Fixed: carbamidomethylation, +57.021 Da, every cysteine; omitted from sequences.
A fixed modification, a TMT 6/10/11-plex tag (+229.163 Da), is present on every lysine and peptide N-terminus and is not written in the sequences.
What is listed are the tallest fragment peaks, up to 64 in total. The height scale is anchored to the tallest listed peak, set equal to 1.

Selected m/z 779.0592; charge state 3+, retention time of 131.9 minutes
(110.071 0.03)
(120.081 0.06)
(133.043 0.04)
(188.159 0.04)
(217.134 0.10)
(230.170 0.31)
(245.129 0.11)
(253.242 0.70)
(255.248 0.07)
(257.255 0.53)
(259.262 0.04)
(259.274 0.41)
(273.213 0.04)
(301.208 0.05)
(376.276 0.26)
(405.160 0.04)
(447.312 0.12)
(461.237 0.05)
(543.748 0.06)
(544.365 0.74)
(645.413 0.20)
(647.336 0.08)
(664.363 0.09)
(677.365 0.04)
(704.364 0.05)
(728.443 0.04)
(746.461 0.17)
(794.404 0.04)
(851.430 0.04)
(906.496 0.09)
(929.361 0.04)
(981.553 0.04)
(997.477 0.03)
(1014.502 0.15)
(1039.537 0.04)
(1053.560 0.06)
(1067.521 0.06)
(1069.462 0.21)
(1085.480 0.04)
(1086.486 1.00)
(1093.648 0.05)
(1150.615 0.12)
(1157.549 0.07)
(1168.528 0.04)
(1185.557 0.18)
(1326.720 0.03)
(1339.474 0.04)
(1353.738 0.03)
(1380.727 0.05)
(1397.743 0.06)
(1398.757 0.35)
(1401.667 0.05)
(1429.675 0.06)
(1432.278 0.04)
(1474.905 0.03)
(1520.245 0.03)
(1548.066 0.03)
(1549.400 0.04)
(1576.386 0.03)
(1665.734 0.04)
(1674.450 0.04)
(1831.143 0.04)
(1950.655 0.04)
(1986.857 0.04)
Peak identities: 376.276 y1 +K | 447.312 y2 +A | 544.365 y3 +P | 645.413 y4 +T | 746.461 y5 +T | 906.496 y6 +C | 1053.560 y7 +F | 1150.615 y8 +P | 664.363 b3 +RYD | 1086.486 b6 +FCD | 543.748 b6 2+ | 1185.557 b7 +V | 1429.675 b9 +PF | 647.336 b3-NH3 | 794.404 b4-NH3 | 1069.462 b6-NH3 | 1168.528 b7-NH3 | 217.134 int(PF-CO) | 245.129 int(PF) | 405.160 int(PFC) | 120.081 immonium F | 133.043 immonium C(cam) | 230.170 whole tag
Suggested sequence: RYDFCDVPFCTTPAK [very strong]
PTMs: only the fixed ones
Chemical formula: C99[13C]8H161N23[15N]2O29S2
Calculated mass: 2334.1543 Da
Precursor mass error: +0.6 ppm
Bonds covered: 10 of 14
Taxon: Mytilus galloprovincialis
Precursor neutral mass: 2334.156 Da
Stretches of unproven order: R1-D3, F4-D6

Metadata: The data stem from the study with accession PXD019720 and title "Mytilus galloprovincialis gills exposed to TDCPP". This sample is of Mytilus galloprovincialis origin. The sample: run type: fraction series; material: gills; mixed conditions: control, solvent control (acetone) and TDCPP 10 µg/L at 7 and 28 days; extract: high pH reversed-phase peptide fraction; fraction: fraction 6. The proteins had been digested by trypsin. Instrument of acquisition: LTQ Orbitrap Elite.